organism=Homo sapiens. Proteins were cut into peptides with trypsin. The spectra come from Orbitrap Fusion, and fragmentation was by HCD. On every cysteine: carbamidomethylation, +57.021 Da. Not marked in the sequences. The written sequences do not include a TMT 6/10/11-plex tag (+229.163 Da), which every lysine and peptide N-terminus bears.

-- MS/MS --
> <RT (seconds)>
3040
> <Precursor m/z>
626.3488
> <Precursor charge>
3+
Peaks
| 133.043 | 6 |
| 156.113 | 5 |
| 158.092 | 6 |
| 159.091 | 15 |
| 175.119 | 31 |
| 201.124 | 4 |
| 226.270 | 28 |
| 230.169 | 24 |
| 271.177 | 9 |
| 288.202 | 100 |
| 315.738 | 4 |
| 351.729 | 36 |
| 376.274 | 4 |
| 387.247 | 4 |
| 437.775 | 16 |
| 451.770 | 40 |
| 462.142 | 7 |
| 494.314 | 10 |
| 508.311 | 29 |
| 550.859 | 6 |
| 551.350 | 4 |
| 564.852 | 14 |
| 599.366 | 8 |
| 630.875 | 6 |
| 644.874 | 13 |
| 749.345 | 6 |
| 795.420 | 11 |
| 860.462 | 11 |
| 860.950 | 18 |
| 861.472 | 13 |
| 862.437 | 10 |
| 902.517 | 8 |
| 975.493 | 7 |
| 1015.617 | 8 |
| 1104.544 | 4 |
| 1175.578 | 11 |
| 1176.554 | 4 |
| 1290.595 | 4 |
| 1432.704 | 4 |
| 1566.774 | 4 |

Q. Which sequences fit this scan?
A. KDAELLCWDLR
Assignment confidence: high

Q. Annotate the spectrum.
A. y1+ at 175.119; y2+ at 288.202; y5+ at 749.345; y7+ at 975.493; y8+ at 1104.544; y9+ at 1175.578; y10+ at 1290.595; b2++ at 351.729; b3++ at 387.247; b4++ at 451.770; b5+ at 1015.617; b5++ at 508.311; b6++ at 564.852; b7++ at 644.874; b9++ at 795.420; y1-NH3+ at 158.092; y2-NH3+ at 271.177; int. CWD at 462.142; C(cam) immonium at 133.043; W immonium at 159.091; whole tag at 230.169

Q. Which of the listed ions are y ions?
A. y1, y2, y5, y7, y8, y9 and y10.

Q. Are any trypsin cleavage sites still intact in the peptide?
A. Missed sites: 1, after K1.

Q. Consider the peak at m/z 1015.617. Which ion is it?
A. Identity of m/z 1015.617: b5+ - the first 5 residues (KDAEL), charge 1+.